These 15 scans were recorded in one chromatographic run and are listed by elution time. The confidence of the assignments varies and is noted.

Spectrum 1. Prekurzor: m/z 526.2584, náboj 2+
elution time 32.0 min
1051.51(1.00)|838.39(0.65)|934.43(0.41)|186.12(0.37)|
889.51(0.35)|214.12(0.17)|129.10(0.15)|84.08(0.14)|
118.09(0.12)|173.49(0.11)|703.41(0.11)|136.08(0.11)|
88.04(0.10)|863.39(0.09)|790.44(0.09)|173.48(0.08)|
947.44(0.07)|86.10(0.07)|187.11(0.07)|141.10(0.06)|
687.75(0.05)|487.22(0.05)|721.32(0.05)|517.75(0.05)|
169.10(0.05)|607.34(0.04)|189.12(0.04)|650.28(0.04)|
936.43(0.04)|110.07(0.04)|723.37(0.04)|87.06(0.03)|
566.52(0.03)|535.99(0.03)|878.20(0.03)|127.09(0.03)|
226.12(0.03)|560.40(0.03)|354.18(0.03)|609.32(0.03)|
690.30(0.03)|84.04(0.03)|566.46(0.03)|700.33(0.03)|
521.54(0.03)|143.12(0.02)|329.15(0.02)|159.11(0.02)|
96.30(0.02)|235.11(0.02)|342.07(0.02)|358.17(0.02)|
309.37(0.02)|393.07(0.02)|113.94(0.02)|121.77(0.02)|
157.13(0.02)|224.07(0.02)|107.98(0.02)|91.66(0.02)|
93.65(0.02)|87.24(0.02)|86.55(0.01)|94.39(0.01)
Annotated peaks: 118.09 y1, 189.12 y2, 609.32 y5, 723.37 y6, 838.39 y7, 214.12 b2, 329.15 b3, 700.33 b6, 863.39 b7, 934.43 b8, 87.06 a1, 186.12 a2, 517.75 precursor-NH3(2+), 1051.51 precursor, 358.17 internal DNK, 487.22 internal DNKE, 84.04 imm. E-H2O, 84.08 imm. K-NH3, 88.04 imm. D, 136.08 imm. Y
Assignment: NVDNKEYAV, 0.99

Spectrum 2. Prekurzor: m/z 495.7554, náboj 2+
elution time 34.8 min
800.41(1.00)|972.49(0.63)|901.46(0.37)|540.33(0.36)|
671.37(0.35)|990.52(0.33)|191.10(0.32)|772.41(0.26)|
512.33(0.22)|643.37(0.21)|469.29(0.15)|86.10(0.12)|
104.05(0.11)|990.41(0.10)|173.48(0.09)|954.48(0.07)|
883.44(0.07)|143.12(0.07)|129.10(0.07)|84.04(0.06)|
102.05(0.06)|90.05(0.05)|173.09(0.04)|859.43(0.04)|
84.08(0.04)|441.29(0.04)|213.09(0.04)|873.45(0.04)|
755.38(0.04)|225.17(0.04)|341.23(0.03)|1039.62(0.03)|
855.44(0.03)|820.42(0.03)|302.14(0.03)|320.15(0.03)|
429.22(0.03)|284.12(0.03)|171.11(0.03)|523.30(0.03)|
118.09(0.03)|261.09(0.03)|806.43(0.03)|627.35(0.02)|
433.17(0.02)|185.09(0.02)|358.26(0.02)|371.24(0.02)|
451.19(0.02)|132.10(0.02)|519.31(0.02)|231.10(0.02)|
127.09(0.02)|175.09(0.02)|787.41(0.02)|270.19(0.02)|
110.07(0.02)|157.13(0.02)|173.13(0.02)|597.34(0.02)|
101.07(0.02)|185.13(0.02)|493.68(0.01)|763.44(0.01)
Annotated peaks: 90.05 y1, 191.10 y2, 320.15 y3, 451.19 y4, 270.19 b2, 341.23 b3, 469.29 b4, 540.33 b5, 671.37 b6, 800.41 b7, 901.46 b8, 173.09 y2-H2O, 302.14 y3-H2O, 433.17 y4-H2O, 523.30 b5-NH3, 883.44 b8-H2O, 441.29 a4, 512.33 a5, 643.37 a6, 772.41 a7, 157.13 internal LA-CO, 185.13 internal LA, 213.09 internal ET-H2O, 231.10 internal ET, 261.09 internal ME, 84.04 imm. E-H2O, 86.10 imm. L/I, 101.07 imm. Q, 102.05 imm. E, 104.05 imm. M
Assignment: RLAQAMETA, 0.99

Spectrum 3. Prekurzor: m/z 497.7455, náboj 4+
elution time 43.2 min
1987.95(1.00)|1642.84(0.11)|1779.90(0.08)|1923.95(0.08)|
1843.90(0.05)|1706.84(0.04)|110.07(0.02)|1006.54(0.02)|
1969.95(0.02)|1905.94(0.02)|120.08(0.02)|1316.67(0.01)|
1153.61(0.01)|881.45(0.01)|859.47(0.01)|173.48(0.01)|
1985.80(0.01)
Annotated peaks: 859.47 y8, 1006.54 y9, 1153.61 y10, 1316.67 y11, 1706.84 y14, 1843.90 y15, 1642.84 y14-CH4SO, 1779.90 y15-CH4SO, 1987.95 precursor, 110.07 imm. H, 120.08 imm. F
Assignment: GSHSM[Oxidation]RYFFTSVSRPGR, 0.90

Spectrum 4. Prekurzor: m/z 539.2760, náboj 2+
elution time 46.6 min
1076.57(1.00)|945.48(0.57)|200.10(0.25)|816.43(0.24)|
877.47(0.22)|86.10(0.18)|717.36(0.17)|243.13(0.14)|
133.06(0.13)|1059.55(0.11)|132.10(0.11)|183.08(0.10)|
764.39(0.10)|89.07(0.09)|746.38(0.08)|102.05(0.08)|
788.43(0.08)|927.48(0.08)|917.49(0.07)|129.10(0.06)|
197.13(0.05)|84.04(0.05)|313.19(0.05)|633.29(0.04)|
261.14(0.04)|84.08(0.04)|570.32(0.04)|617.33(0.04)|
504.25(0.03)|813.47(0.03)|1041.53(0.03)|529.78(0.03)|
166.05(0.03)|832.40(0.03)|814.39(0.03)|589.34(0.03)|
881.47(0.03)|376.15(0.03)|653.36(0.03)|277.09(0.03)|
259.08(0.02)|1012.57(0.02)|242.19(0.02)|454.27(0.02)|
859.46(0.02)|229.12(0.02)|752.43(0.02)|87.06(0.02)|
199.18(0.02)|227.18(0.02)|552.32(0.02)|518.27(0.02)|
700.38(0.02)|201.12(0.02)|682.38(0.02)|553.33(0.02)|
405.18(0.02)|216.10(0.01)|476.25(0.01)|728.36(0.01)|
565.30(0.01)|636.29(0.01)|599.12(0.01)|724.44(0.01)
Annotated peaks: 133.06 y1, 636.29 y6, 227.18 b2, 832.40 b8, 945.48 b9, 229.12 y2-NH3, 814.39 b8-H2O, 927.48 b9-H2O, 199.18 a2, 84.04 imm. Q-NH3, 86.10 imm. L/I, 87.06 imm. N
Assignment: ILSQSTDSLN, 0.90
Probable second peptide in the scan: AQIKEM[Oxidation]VEL [z=2] - 132.10 y1, 200.10 b2, 261.14 y2, 313.19 b3, 570.32 b5, 717.36 b6, 764.39 y6, 816.43 b7, 877.47 y7

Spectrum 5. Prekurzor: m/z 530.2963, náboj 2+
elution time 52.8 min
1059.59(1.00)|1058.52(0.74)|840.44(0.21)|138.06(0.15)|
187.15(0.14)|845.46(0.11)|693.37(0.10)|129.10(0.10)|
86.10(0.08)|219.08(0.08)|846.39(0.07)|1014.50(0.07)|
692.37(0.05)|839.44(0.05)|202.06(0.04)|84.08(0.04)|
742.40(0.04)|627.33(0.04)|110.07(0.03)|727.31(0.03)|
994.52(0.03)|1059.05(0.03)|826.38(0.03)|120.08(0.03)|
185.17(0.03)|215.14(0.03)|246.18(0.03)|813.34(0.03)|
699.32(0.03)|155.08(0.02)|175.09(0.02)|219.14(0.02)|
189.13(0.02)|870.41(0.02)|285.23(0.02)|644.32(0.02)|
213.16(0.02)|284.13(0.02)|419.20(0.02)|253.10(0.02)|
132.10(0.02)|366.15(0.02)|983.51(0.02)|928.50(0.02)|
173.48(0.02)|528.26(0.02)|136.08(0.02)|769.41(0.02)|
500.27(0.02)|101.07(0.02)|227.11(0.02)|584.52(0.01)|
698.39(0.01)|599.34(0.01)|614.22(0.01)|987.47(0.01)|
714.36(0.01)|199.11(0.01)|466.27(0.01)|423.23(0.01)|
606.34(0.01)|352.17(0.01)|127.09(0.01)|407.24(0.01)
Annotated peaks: 132.10 y1, 219.14 y2, 698.39 y6, 845.46 y7, 423.23 y7(2+), 215.14 b2, 742.40 b6, 928.50 b8, 187.15 a2, 1059.59 precursor, 84.08 imm. K-NH3, 86.10 imm. L/I, 110.07 imm. H, 120.08 imm. F
Assignment: TIFKDHVSL, 0.90
Probable second peptide in the scan: AM[Oxidation]FPEGYKV [z=2] - 219.08 b2, 246.18 y2, 366.15 b3, 466.27 y4, 692.37 y6, 839.44 y7

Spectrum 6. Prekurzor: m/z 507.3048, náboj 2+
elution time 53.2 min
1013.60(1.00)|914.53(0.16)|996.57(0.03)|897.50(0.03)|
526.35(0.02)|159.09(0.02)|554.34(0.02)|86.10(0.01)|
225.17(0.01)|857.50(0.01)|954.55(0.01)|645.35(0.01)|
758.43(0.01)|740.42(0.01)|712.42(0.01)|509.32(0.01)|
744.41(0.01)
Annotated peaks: 744.41 y7, 857.50 y8, 554.34 b6, 740.42 b7, 526.35 a6, 712.42 a7, 1013.60 precursor, 86.10 imm. L/I, 159.09 imm. W
Assignment: RLAGVGWRV, 0.75; or RLAGGVWRV, 0.15
The fragments do not clearly separate these candidates.

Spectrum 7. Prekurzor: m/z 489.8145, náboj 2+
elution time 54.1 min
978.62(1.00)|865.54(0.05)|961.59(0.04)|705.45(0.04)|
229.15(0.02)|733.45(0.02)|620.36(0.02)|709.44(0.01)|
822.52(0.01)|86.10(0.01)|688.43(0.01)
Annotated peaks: 229.15 y2, 709.44 y7, 822.52 y8, 620.36 b6-NH3, 733.45 b7-NH3, 978.62 precursor, 86.10 imm. L/I
Assignment: RLGPRGLPL, 0.90

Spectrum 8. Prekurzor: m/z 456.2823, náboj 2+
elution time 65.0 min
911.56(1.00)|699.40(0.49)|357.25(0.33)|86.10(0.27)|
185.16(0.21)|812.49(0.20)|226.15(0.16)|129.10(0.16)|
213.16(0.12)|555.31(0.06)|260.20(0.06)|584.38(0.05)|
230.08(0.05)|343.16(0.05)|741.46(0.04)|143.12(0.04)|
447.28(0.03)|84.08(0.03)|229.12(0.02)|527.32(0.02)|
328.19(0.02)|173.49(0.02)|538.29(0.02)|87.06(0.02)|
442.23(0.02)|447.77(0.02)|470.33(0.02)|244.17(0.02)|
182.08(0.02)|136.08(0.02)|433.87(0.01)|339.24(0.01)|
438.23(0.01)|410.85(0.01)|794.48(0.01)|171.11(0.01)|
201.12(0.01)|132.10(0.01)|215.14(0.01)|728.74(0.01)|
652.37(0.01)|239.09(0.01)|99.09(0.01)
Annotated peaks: 132.10 y1, 260.20 y2, 357.25 y3, 470.33 y4, 584.38 y5, 699.40 y6, 812.49 y7, 213.16 b2, 328.19 b3, 442.23 b4, 555.31 b5, 652.37 b6, 339.24 y3-H2O, 794.48 y7-H2O, 538.29 b5-NH3, 185.16 a2, 527.32 a5, 447.28 precursor-H2O(2+), 447.77 precursor-NH3(2+), 911.56 precursor, 201.12 internal LD-CO, 226.15 internal PK, 229.12 internal LD, 230.08 internal DN, 343.16 internal LDN, 84.08 imm. K-NH3, 86.10 imm. L/I, 87.06 imm. N
Assignment: VLDNIPKL, 0.99

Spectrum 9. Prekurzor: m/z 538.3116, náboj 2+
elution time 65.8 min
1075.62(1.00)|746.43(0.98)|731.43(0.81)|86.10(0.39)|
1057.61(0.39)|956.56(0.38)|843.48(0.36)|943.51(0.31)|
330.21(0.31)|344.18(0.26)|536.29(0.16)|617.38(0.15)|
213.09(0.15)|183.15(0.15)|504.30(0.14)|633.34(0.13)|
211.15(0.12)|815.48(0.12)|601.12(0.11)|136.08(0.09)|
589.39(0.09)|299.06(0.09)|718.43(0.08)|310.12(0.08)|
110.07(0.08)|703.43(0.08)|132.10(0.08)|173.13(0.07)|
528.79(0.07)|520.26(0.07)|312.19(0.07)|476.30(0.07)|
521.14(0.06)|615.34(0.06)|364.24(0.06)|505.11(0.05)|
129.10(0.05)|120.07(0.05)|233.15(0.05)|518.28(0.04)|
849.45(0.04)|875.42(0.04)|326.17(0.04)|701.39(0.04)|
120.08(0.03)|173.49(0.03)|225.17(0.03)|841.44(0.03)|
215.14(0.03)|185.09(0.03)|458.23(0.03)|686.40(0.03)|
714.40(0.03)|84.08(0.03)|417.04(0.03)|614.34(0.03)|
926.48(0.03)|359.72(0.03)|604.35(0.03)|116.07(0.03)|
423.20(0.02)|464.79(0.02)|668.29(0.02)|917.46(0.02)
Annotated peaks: 120.07 y1, 233.15 y2, 330.21 y3, 849.45 y8, 364.24 b3, 536.29 b5, 633.34 b6, 746.43 b7, 843.48 b8, 956.56 b9, 215.14 y2-H2O, 312.19 y3-H2O, 518.28 b5-H2O, 718.43 a7, 815.48 a8, 1075.62 precursor, 310.12 internal HGD, 326.17 internal DPL, 423.20 internal LHGD, 86.10 imm. L/I, 110.07 imm. H
Assignment: ILHGDPLPLT, 0.99
Probable second peptide in the scan: RLAYINPDL [z=2] - 132.10 y1, 344.18 y3, 458.23 y4, 504.30 b4, 617.38 b5, 731.43 b6, 943.51 b8

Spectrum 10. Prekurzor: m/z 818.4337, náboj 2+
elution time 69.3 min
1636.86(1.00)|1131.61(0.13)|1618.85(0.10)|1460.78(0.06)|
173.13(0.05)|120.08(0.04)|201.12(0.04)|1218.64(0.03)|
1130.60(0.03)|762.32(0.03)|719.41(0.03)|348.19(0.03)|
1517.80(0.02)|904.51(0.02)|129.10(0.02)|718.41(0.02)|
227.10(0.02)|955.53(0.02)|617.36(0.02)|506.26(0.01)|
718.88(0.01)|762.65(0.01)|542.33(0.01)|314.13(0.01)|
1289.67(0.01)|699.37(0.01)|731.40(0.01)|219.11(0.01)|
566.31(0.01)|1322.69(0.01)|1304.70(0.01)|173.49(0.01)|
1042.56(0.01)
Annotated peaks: 617.36 y7, 718.41 y8, 904.51 y10, 1130.60 y12, 201.12 b2, 348.19 b3, 506.26 b5, 542.33 y6-H2O, 173.13 a2, 120.08 imm. F
Assignment: SIFASPESVTGKVGVGT, 0.90

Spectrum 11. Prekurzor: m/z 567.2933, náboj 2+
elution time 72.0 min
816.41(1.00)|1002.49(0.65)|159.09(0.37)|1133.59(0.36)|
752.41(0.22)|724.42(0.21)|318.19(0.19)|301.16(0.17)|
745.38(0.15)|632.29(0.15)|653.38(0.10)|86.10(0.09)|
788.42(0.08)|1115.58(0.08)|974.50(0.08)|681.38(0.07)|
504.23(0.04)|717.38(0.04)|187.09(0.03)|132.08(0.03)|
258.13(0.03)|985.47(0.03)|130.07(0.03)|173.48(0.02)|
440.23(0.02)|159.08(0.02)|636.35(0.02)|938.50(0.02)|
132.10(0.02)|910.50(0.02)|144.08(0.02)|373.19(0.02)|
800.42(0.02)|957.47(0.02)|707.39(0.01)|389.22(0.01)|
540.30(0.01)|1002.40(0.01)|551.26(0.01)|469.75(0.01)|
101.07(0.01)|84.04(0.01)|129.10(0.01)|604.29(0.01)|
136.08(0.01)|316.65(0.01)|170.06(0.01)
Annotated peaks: 132.10 y1, 318.19 y2, 389.22 y3, 504.23 b4, 632.29 b5, 316.65 b5(2+), 745.38 b6, 373.19 b6(2+), 816.41 b7, 1002.49 b8, 440.23 b4-CH4SO, 681.38 b6-CH4SO, 752.41 b7-CH4SO, 938.50 b8-CH4SO, 985.47 b8-NH3, 604.29 a5, 717.38 a6, 788.42 a7, 974.50 a8, 1133.59 precursor, 258.13 internal AW, 84.04 imm. E-H2O, 86.10 imm. L/I, 101.07 imm. Q, 159.09 imm. W
Assignment: RM[Oxidation]AEQLAWL, 0.99

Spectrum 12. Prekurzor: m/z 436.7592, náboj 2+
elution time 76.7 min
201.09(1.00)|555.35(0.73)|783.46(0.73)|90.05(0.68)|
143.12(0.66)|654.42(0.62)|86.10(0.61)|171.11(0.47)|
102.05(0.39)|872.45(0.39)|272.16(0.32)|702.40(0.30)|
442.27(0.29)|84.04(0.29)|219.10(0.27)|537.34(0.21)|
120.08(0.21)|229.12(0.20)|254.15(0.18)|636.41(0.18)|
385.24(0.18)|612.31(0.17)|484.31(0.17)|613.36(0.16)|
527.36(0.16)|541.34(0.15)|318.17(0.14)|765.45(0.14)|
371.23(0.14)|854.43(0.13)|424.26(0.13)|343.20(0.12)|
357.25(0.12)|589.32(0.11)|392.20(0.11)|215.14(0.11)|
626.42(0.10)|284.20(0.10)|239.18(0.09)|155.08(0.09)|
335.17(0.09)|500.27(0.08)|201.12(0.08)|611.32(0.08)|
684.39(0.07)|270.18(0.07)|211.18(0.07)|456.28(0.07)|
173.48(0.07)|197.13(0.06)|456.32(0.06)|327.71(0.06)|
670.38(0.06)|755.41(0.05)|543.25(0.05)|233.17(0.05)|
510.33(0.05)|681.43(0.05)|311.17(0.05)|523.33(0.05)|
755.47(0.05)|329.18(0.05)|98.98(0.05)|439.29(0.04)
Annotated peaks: 90.05 y1, 219.10 y2, 318.17 y3, 589.32 y6, 702.40 y7, 171.11 b2, 284.20 b3, 385.24 b4, 442.27 b5, 555.35 b6, 654.42 b7, 783.46 b8, 201.09 y2-H2O, 684.39 y7-H2O, 424.26 b5-H2O, 537.34 b6-H2O, 636.41 b7-H2O, 765.45 b8-H2O, 143.12 a2, 357.25 a4, 527.36 a6, 626.42 a7, 755.47 a8, 197.13 internal LT-H2O, 201.12 internal VE-CO, 215.14 internal LT, 229.12 internal VE, 254.15 internal LTG-H2O, 270.18 internal GLV, 272.16 internal LTG, 371.23 internal VLTG, 84.04 imm. E-H2O, 86.10 imm. L/I, 102.05 imm. E
Assignment: AVLTGLVEA, 0.99

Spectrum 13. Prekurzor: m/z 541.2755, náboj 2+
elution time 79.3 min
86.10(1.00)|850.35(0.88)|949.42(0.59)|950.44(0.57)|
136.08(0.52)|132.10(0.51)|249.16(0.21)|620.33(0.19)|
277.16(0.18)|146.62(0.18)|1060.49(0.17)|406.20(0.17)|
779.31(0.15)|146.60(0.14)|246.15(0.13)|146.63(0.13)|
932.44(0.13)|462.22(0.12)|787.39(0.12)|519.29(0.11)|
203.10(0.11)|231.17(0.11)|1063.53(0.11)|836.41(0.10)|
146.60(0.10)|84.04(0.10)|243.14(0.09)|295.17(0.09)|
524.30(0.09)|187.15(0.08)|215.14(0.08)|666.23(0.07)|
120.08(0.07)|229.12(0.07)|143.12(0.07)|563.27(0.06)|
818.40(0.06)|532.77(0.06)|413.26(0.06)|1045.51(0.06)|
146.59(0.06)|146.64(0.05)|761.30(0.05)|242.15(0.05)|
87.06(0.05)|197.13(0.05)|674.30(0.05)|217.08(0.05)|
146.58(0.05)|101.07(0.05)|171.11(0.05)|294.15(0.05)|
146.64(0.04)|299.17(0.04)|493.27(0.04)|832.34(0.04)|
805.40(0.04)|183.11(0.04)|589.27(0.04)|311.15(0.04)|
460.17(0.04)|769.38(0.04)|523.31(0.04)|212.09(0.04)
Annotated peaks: 132.10 y1, 246.15 y2, 462.22 y4, 563.27 y5, 805.40 y7, 277.16 b2, 406.20 b3, 519.29 b4, 620.33 b5, 836.41 b7, 229.12 y2-NH3, 787.39 y7-H2O, 818.40 b7-H2O, 932.44 b8-H2O, 249.16 a2, 532.77 precursor-NH3(2+), 187.15 internal LT-CO, 197.13 internal LT-H2O, 215.14 internal LT, 217.08 internal SE, 243.14 internal LE, 84.04 imm. E-H2O, 86.10 imm. L/I, 87.06 imm. N, 136.08 imm. Y
Assignment: YLELTSENL, 0.99

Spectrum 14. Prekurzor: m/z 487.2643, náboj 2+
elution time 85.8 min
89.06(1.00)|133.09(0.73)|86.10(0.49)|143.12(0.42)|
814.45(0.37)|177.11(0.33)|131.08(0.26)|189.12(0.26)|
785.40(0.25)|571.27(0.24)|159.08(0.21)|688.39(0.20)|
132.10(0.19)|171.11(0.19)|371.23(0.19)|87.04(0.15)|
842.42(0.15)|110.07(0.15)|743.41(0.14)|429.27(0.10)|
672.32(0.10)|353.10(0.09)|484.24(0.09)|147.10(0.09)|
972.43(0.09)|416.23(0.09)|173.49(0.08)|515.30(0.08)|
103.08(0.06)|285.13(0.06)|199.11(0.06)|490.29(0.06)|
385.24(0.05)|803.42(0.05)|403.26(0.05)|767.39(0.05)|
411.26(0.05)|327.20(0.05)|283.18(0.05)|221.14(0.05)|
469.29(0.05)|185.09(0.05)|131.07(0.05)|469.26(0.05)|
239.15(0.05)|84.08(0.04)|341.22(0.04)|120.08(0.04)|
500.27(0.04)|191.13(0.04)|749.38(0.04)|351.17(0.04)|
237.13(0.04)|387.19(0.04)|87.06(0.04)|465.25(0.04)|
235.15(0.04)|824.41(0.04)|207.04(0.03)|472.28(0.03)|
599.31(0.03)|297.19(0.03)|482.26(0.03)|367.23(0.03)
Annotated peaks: 132.10 y1, 189.12 y2, 403.26 y4, 490.29 y5, 688.39 y7, 803.42 y8, 171.11 b2, 484.24 b5, 571.27 b6, 672.32 b7, 785.40 b8, 842.42 b9, 385.24 y4-H2O, 472.28 y5-H2O, 767.39 b8-H2O, 824.41 b9-H2O, 143.12 a2, 387.19 internal PTST, 500.27 internal PTSTL, 86.10 imm. L/I
Assignment: GLDPTSTLGI, 0.99
Probable second peptide in the scan: SAADLVHFL [z=2] - 159.08 b2, 416.23 y3, 515.30 y4, 743.41 y6, 814.45 y7

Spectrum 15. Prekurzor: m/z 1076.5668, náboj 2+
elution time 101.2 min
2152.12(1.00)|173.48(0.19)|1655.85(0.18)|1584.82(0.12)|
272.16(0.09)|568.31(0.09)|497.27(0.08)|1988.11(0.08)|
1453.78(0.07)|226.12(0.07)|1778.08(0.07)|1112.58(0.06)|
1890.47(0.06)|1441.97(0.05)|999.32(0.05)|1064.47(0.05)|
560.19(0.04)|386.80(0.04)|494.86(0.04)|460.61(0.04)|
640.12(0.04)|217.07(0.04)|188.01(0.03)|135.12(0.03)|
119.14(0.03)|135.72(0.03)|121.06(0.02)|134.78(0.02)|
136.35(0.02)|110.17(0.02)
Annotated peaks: 272.16 y3, 497.27 y5, 568.31 y6, 1112.58 b10, 1453.78 b13, 1584.82 b14, 1655.85 b15, 2152.12 precursor
Assignment: GVWLARNLSDIDLMAPQPGV, 0.90

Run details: Taxon: Homo sapiens. The study characterises the HLA class I immunopeptidome of an Ewing sarcoma cell line expressing HLA-A*02:01 to find presented epitopes of the tumour-associated antigen LOXHD1. Cells were analysed before and after interferon gamma exposure, and the eluted peptides were fractionated into pools before LC-MS. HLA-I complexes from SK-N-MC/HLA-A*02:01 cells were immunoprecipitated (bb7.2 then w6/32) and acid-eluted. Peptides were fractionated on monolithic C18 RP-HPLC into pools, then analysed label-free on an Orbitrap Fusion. Recorded for this sample: run type: fraction series; strain: SK-N-MC expressing HLA-A*02:01; material: cells; health: Ewing sarcoma; treatment: untreated; extract: HLA class I peptides (bb7.2 immunoprecipitation); fraction: 2. These are peptides measured without any protease digest. The spectra were recorded on Orbitrap Fusion.